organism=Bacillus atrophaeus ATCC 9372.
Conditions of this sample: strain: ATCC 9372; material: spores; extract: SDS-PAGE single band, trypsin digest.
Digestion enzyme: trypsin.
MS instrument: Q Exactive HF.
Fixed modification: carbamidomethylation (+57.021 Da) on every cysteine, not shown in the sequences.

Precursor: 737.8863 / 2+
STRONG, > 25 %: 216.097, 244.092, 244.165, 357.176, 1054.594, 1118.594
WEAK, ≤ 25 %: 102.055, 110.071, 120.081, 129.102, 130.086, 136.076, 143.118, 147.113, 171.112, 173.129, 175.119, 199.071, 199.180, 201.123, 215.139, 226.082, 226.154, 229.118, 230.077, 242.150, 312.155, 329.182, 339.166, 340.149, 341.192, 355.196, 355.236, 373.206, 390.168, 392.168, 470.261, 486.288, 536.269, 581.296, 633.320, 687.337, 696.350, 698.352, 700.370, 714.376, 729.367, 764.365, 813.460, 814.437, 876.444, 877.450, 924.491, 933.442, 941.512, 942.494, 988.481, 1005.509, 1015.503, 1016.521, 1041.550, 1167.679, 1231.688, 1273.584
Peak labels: 147.113: y1 +K | 244.165: y2 +P | 373.206: y3 +E | 486.288: y4 +I | 633.320: y5 +M(ox) | 764.365: y6 +M | 877.450: y7 +L | 1005.509: y8 +Q | 1118.594: y9 +L | 1231.688: y10 +I | 244.092: b2 +NE | 357.176: b3 +I | 470.261: b4 +L | 129.102: y1-H2O | 130.086: y1-NH3 | 226.154: y2-H2O | 355.196: y3-H2O | 700.370: y6-CH4SO | 941.512: y8-CH4SO | 988.481: y8-NH3 | 1054.594: y9-CH4SO | 1167.679: y10-CH4SO | 226.082: b2-H2O | 339.166: b3-H2O | 340.149: b3-NH3 | 581.296: b5-NH3 | 216.097: a2 | 329.182: a3 | 729.367: precursor-NH3++ | 242.150: int. LQ | 355.236: int. ILQ | 390.168: int. M(ox)IE | 392.168: int. LMM(ox) | 102.055: imm. E
Peptide call: NEILQLMM(ox)IEPK
Confidence: 85%
Runners-up: NEILQLM(ox)MIEPK, probability 15%
The peaks do not settle the modification site.
Modified residues: oxidation on M8
Molecular formula: C64H111N15O20S2
Precursor error: +0.6 ppm
Explained intensity: 69%
Bonds covered: 10 of 11
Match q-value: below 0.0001
Protein: YurY (BATR1942_14270, A0ABN3ZCF9)
Measured neutral mass: 1473.758 Da
Residues whose order the peaks leave open: N1-E2